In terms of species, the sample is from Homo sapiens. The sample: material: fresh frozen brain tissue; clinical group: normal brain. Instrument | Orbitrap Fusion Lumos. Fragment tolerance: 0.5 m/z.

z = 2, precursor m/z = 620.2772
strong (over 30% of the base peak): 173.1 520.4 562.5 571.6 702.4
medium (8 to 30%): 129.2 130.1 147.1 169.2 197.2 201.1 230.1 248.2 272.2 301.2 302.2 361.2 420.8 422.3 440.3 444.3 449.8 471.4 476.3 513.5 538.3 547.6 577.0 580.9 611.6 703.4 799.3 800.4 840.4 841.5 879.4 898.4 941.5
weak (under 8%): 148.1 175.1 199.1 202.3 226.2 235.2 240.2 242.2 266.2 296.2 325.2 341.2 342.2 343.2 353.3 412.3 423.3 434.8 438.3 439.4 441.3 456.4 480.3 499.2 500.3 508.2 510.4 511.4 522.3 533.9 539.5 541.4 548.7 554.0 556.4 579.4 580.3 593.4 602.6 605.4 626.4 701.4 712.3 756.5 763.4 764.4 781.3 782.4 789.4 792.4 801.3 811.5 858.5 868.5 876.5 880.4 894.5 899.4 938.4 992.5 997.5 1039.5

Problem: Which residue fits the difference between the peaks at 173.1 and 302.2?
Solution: The gap is 129.1, which matches glutamate (E), residue mass 129.0.

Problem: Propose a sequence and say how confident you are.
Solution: DGET[Phospho]KHMLTK, 95%

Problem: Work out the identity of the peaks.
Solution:
129.2,y(1)-H2O
147.1,y(1)
173.1,b(2)
230.1,y(2)-H2O
248.2,y(2)
302.2,b(3)
343.2,y(3)-H2O
361.2,y(3)
420.8,y(7)-H3PO4(2+)
440.3,b(7)(2+)
562.5,y(9)(2+)
571.6,prec-H3PO4(2+)
611.6,prec-H2O(2+)
781.3,b(7)-H3PO4
840.4,y(7)-H3PO4
879.4,b(7)
880.4,b(7) isotope
894.5,b(8)-H3PO4
938.4,y(7)
992.5,b(8)

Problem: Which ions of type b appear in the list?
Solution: b2, b3, b7 and b8.

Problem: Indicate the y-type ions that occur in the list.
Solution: y1, y2, y3, y7 and y9.

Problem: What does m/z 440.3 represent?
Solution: Identity of m/z 440.3: b(7)(2+) - the first 7 residues (DGETKHM), charge 2+.